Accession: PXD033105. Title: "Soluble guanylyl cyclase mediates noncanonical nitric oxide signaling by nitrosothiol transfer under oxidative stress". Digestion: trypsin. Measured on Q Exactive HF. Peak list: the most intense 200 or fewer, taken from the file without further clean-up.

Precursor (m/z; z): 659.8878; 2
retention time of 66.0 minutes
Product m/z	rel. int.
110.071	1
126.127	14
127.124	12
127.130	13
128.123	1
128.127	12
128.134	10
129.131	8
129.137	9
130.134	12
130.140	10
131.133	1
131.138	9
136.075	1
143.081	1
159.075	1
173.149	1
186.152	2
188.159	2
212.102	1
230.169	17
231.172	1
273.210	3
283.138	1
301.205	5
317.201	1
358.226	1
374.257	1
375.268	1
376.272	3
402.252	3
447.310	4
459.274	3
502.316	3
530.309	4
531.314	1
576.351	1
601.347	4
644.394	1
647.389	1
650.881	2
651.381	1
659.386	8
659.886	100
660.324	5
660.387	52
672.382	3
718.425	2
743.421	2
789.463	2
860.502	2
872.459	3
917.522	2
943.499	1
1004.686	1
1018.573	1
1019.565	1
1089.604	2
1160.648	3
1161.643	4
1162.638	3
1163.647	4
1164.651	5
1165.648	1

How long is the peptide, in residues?
Its length is 10 residues.

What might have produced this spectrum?
(+229.16)-ATGAAAAEAK(+229.16)
Posterior probability: 99%
Next best: none

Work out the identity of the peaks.
376.272 y1, 447.310 y2, 576.351 y3, 647.389 y4, 718.425 y5, 789.463 y6, 860.502 y7, 917.522 y8, 1018.573 y9, 301.205 b1, 402.252 b2, 459.274 b3, 530.309 b4, 601.347 b5, 672.382 b6, 743.421 b7, 872.459 b8, 943.499 b9, 273.210 a1, 374.257 a2, 502.316 a4, 650.881 p-H2O^2, 659.886 p^2, 143.081 int AA, 159.075 int TG, 230.169 tag ion, 126.127 reporter, 127.124 reporter, 127.130 reporter, 128.123 reporter, 128.127 reporter, 128.134 reporter, 129.131 reporter, 129.137 reporter, 130.134 reporter, 130.140 reporter, 131.133 reporter, 131.138 reporter, 231.172 tag ion 13C, 531.314 b4 13C, 651.381 p-H2O^2 13C, 660.387 p^2 13C